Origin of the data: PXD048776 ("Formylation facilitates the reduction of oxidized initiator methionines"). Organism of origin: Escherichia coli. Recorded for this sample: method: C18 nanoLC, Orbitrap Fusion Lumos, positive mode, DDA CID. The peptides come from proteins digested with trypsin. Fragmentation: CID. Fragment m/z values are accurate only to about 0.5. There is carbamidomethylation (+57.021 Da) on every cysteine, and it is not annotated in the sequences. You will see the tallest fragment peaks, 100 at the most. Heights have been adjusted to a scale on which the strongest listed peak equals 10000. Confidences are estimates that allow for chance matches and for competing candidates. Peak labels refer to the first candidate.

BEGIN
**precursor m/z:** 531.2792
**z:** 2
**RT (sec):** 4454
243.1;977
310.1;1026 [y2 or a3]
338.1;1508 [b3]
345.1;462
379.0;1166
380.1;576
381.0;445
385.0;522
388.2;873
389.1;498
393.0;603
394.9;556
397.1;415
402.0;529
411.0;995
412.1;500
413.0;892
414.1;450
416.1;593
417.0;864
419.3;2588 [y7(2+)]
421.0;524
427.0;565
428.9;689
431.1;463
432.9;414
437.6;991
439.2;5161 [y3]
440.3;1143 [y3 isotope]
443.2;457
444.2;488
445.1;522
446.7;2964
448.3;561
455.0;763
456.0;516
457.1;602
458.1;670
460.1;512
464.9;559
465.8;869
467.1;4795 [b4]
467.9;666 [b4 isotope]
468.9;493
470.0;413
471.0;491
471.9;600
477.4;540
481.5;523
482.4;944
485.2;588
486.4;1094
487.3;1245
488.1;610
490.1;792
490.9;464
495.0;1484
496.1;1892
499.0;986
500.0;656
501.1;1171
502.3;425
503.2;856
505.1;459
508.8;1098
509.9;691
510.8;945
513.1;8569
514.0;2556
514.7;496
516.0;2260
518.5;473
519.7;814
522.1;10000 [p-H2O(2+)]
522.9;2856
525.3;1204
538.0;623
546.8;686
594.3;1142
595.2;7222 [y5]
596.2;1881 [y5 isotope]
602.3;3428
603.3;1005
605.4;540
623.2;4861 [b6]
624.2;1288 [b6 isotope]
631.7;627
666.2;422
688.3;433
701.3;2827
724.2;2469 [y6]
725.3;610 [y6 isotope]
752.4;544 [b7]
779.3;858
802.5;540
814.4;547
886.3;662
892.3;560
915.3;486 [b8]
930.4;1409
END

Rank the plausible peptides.
[-17.0265]-QILEGVEYK
Probability: 98%

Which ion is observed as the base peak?
m/z: 522.1 | Ion: p-H2O(2+) | Description: the whole peptide after loss of water

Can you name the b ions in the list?
b3, b4, b6, b7 and b8.

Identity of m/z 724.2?
m/z 724.2 corresponds to y6, i.e. the last 6 residues (EGVEYK), charge 1+.

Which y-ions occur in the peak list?
y3, y5, y6 and y7.